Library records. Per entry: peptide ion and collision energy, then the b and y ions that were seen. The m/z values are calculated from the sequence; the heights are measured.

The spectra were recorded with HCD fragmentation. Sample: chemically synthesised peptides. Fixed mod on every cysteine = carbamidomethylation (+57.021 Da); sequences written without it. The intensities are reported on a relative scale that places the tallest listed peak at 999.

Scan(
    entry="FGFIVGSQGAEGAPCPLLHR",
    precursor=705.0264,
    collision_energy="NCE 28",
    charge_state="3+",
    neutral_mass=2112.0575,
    peaks=[(175.119,140,"y1"),(205.097,170,"b2"),(312.178,90,"y2"),(352.166,569,"b3"),(425.262,80,"y3"),(446.745,230,"y7^2"),(465.250,170,"b4"),(564.318,80,"b5"),(635.399,250,"y5"),(639.325,80,"y12^2"),(746.870,150,"y14^2"),(775.381,889,"y15^2"),(795.429,30,"y6"),(824.915,999,"y16^2"),(836.430,30,"b8"),(881.457,230,"y17^2"),(892.482,779,"y7"),(954.991,40,"y18^2"),(963.519,80,"y8"),(964.489,40,"b10"),(983.502,90,"y19^2"),(1020.541,230,"y9"),(1149.583,130,"y10"),(1277.642,40,"y12")]
)

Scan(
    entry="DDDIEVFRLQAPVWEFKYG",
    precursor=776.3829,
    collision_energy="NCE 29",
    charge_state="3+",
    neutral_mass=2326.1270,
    peaks=[(231.061,270,"b2"),(239.103,80,"y2"),(346.088,999,"b3"),(367.198,130,"y3"),(415.198,40,"y6^2"),(459.172,150,"b4"),(495.730,30,"b8^2"),(513.258,230,"y8^2"),(514.266,160,"y4"),(548.777,20,"y9^2"),(588.215,120,"b5"),(643.309,80,"y5"),(651.820,40,"b11^2"),(687.283,40,"b6"),(747.399,100,"y12^2"),(820.933,240,"y13^2"),(829.388,220,"y6"),(870.467,270,"y14^2"),(928.456,20,"y7"),(934.988,579,"y15^2"),(990.453,40,"b8"),(991.530,110,"y16^2"),(1025.509,230,"y8"),(1049.044,120,"y17^2"),(1096.546,80,"y9"),(1103.537,30,"b9"),(1231.595,60,"b10"),(1302.632,120,"b11")]
)

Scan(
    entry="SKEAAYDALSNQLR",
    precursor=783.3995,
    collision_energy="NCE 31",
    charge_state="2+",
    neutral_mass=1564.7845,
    peaks=[(175.119,120,"y1"),(216.134,430,"b2"),(288.203,40,"y2"),(345.177,320,"b3"),(416.214,190,"b4"),(416.262,30,"y3"),(487.251,240,"b5"),(530.305,90,"y4"),(617.337,340,"y5"),(650.314,140,"b6"),(730.421,250,"y6"),(739.884,120,"y13^2"),(765.341,100,"b7"),(801.458,599,"y7"),(836.378,50,"b8"),(916.485,769,"y8"),(949.463,60,"b9"),(1079.548,999,"y9"),(1150.585,719,"y10"),(1221.622,689,"y11"),(1350.665,569,"y12")]
)

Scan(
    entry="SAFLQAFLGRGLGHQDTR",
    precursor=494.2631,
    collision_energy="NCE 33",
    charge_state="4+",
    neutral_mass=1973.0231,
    peaks=[(159.076,230,"b2"),(175.119,110,"y1"),(276.167,390,"y2"),(306.145,170,"b3"),(328.659,40,"y5^2"),(357.170,20,"y6^2"),(366.192,20,"y10^3"),(391.194,70,"y3"),(403.886,60,"y11^3"),(452.909,100,"y12^3"),(476.588,140,"y13^3"),(519.252,160,"y4"),(548.784,240,"y10^2"),(556.969,20,"y15^3"),(605.326,320,"y11^2"),(656.311,20,"y5"),(678.860,539,"y12^2"),(714.379,999,"y13^2"),(778.408,579,"y14^2"),(834.950,90,"y15^2"),(883.438,80,"y8")]
)

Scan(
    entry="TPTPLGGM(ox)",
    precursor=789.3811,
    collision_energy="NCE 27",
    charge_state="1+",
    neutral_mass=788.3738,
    peaks=[(166.053,20,"y1"),(199.108,50,"b2"),(280.096,80,"y3"),(300.155,40,"b3"),(393.180,30,"y4"),(397.208,20,"b4"),(490.233,999,"y5"),(510.292,140,"b5"),(567.314,70,"b6"),(591.281,180,"y6"),(624.335,70,"b7"),(688.333,60,"y7")]
)

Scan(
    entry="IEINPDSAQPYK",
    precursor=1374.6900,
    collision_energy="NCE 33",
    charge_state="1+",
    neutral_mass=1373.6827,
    peaks=[(147.113,110,"y1"),(243.134,410,"b2"),(310.176,200,"y2"),(356.218,150,"b3"),(407.229,999,"y3"),(470.261,170,"b4"),(535.287,110,"y4"),(567.314,20,"b5"),(606.325,170,"y5"),(682.341,50,"b6"),(693.357,330,"y6"),(769.373,50,"b7"),(808.384,30,"y7"),(840.410,130,"b8"),(905.436,579,"y8"),(968.468,120,"b9"),(1019.479,90,"y9"),(1132.563,90,"y10"),(1261.606,30,"y11")]
)

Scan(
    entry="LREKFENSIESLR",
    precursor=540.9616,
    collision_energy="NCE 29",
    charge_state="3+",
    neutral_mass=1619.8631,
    peaks=[(402.224,500,"b6^2"),(459.246,250,"b7^2"),(502.762,125,"b8^2"),(527.330,125,"b4"),(617.362,625,"y5"),(704.394,999,"y6"),(803.441,250,"b6"),(818.437,625,"y7")]
)

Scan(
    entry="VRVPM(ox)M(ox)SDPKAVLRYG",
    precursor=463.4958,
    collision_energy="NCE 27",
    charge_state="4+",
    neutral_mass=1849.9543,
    peaks=[(226.653,40,"b4^2"),(256.177,100,"b2"),(300.170,130,"b5^2"),(355.245,230,"b3"),(373.688,70,"b6^2"),(395.204,20,"y3"),(403.748,80,"y7^2"),(417.204,20,"b7^2"),(452.274,999,"y8^2"),(474.717,70,"b8^2"),(499.579,30,"y13^3"),(508.288,80,"y4"),(509.788,10,"y9^2"),(553.304,70,"y10^2"),(584.636,40,"y15^3"),(599.333,90,"b5"),(607.356,60,"y5"),(626.821,100,"y11^2"),(678.393,270,"y6"),(700.339,20,"y12^2"),(806.488,30,"y7"),(903.541,10,"y8")]
)

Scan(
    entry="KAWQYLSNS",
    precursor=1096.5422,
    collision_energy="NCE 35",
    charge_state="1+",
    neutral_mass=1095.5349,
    peaks=[(200.139,366,"b2"),(220.093,200,"y2"),(307.125,300,"y3"),(386.219,633,"b3"),(420.209,200,"y4"),(514.277,633,"b4"),(583.272,233,"y5"),(677.341,932,"b5"),(711.331,100,"y6"),(790.425,999,"b6"),(877.457,400,"b7"),(991.500,233,"b8")]
)